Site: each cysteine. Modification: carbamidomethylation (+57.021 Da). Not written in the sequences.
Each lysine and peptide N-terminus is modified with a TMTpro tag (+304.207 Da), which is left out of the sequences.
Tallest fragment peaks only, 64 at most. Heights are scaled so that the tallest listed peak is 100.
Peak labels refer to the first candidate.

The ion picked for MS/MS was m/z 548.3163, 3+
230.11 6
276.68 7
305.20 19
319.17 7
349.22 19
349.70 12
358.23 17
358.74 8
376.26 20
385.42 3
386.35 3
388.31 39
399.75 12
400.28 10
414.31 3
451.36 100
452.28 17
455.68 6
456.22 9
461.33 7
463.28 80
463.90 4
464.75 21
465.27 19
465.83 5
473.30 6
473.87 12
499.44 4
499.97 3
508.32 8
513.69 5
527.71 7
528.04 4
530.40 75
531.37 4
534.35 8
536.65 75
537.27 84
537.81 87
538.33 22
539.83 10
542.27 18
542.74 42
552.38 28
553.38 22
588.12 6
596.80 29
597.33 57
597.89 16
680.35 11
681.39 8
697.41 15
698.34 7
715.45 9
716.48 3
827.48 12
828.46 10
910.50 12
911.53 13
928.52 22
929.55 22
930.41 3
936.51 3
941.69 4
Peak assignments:
276.68: y2++
358.23: y3++
414.31: b4++
451.36: y1+
464.75: b5++
534.35: y2-H2O+
537.27: a2+ or b6-H2O++
539.83: y6++
542.74: precursor-H2O+++
552.38: y2+
596.80: b7++ or y7++
680.35: b3+
697.41: y3-H2O+
715.45: y3+
716.48: y3+ isotope
827.48: b4+
910.50: b5-H2O+
928.52: b5+
Candidate sequences:
* FLDFTYTK	high
Modified residues: only the fixed ones
Elemental formula: C67[13C]14H121N11[15N]4O20
Monoisotopic mass: 1641.9263 Da
Error: +0.4 ppm
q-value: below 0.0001
Protein: Putative secreted solute-binding protein (KY5_6176, A0A291QI87)
Observed mass: 1641.927 Da
Order not fixed by the main ion series: F1-L2

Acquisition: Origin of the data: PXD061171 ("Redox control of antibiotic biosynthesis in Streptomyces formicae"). Organism of origin: Streptomyces formicae. Sample details: material: whole-cell biomass; medium: SFM agar; time: 5 days growth. The peptides result from digestion with trypsin. Spectra were acquired by CID fragmentation; the instrument was Orbitrap Eclipse. Fragment tolerance: 0.5 m/z.